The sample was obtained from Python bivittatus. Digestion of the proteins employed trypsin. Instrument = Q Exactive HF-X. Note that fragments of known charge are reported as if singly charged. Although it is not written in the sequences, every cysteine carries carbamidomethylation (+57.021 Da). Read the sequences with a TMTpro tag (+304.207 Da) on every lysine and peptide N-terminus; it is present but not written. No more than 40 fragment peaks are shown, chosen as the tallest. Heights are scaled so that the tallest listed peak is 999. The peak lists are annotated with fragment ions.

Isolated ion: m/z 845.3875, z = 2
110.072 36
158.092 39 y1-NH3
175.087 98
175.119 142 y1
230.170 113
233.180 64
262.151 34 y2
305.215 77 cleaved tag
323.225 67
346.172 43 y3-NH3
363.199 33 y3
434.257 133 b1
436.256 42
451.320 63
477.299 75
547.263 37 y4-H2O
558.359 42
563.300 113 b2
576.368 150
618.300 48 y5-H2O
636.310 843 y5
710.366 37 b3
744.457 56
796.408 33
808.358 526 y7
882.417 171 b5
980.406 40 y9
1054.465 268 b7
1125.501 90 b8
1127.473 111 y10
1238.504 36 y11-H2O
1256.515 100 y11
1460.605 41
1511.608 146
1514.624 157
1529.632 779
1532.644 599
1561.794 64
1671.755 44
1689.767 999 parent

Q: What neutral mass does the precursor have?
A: 1688.760 Da, found by subtracting 1.00728 from the m/z and multiplying the difference by 2.

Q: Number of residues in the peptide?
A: Its length is 12 residues.

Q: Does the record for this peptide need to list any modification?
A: Affirmative: oxidation on W9.

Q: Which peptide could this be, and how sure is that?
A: EEFGDGDAW(+15.99)TSR [high, 90%]

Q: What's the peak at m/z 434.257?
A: m/z 434.257 is due to b1, that is, the first residue (E), charge 1+.

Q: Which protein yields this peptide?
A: Calreticulin (CALR, A0A9F2WBT7), residues 24 to 35.

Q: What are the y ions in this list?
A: y1, y2, y3, y5, y7, y9, y10 and y11.

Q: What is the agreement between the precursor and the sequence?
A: Theoretical m/z = 845.3874, thus error = +0.1 ppm.